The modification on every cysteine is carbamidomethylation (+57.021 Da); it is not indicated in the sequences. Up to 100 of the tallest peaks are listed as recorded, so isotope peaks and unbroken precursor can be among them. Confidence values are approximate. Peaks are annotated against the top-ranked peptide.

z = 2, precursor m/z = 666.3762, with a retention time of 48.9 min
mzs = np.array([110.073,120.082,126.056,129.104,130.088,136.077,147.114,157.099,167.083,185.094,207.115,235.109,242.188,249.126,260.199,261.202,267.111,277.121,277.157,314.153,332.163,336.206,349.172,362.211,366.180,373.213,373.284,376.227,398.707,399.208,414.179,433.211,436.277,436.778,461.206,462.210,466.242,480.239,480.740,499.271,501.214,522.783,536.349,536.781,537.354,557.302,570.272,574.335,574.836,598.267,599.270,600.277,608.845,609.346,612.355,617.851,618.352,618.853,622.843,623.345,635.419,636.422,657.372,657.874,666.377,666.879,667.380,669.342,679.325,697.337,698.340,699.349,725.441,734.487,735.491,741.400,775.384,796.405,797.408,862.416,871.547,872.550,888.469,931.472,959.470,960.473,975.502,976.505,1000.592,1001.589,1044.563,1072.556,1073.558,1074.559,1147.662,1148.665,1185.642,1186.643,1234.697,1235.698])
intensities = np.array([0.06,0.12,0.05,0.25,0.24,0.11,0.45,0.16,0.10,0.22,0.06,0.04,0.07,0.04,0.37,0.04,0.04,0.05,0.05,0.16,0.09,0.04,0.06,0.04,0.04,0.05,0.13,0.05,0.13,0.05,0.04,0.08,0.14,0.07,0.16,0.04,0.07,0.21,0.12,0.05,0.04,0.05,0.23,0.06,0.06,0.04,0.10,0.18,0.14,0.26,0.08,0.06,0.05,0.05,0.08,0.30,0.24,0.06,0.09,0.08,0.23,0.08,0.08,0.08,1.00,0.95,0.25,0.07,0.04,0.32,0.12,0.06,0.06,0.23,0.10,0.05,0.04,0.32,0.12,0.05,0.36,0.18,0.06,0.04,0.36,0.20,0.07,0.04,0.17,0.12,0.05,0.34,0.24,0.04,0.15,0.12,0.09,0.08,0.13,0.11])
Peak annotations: parent²⁺ (666.377) | parent²⁺ 13C (666.879) | y1 (147.114) | y2 (260.199) | y7 (871.547) | b8 (959.470) | b9 (1072.556) | b7 (796.405) | b6 (697.337) | y10²⁺ (617.851) | b5 (598.267) | parent²⁺ 13C2 (667.380) | y1-H2O (129.104) | y1-NH3 (130.088) | y10²⁺ 13C (618.352) | b9 13C (1073.558) | y5 (635.419) | y6 (734.487) | y4 (536.349) | b2 (185.094) | b8²⁺ (480.239) | b8 13C (960.473) | y9²⁺ (574.335) | y7 13C (872.550) | y8 (1000.592) | a2 (157.099) | b3-H2O (314.153) | b4 (461.206) | y9 (1147.662) | y9²⁺ 13C (574.836) | y7²⁺ (436.277) | y10 (1234.697) | y3 (373.284) | b7²⁺ (398.707) | immonium F (120.082) | b7 13C (797.408) | y8 13C (1001.589) | b6 13C (698.340) | b8²⁺ 13C (480.740) | y9 13C (1148.665) | y10 13C (1235.698) | immonium Y (136.077) | b2-H2O (167.083) | a5 (570.272) | y6 13C (735.491) | b3 (332.163) | b10 (1185.642) | b10 13C (1186.643) | y5 13C (636.422) | a4 (433.211) | parent-H2O²⁺ (657.372) | b5 13C (599.270) | parent-H2O²⁺ 13C (657.874) | y7²⁺ 13C (436.778) | y2-H2O (242.188) | a6 (669.342) | immonium H (110.073) | b9²⁺ (536.781) | b6 13C2 (699.349) | y4 13C (537.354) | y10²⁺ 13C2 (618.853) | b6²⁺ (349.172) | SF-CO internal (207.115) | b5 13C2 (600.277) | y10-H2O²⁺ (608.845) | FE internal (277.121) | y10-H2O²⁺ 13C (609.346) | YL internal (277.157) | VYL internal (376.227) | b7²⁺ 13C (399.208) | HVVY internal (499.271) | a9 (1044.563) | FEH internal (414.179) | b9 13C2 (1074.559) | EHV internal (366.180) | y2 13C (261.202) | HVV internal (336.206) | b4 13C (462.210) | a8 (931.472) | EH internal (267.111) | b6-H2O (679.325) | SFEH internal (501.214) | SF internal (235.109) | FE-CO internal (249.126) | VVY internal (362.211)
Rank 1: PSFEHVVYLLK
Confidence: almost certain
PTMs: none
Monoisotopic mass: 1330.7285 Da
Precursor error: +7.0 ppm
Matched intensity: 94%
Cleavages seen: 10 of 10
Protein's organism: Homo sapiens
Neutral mass: 1330.738 Da
Order not shown by the fragments: none

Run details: Source species: Homo sapiens. Ions fragmented via HCD.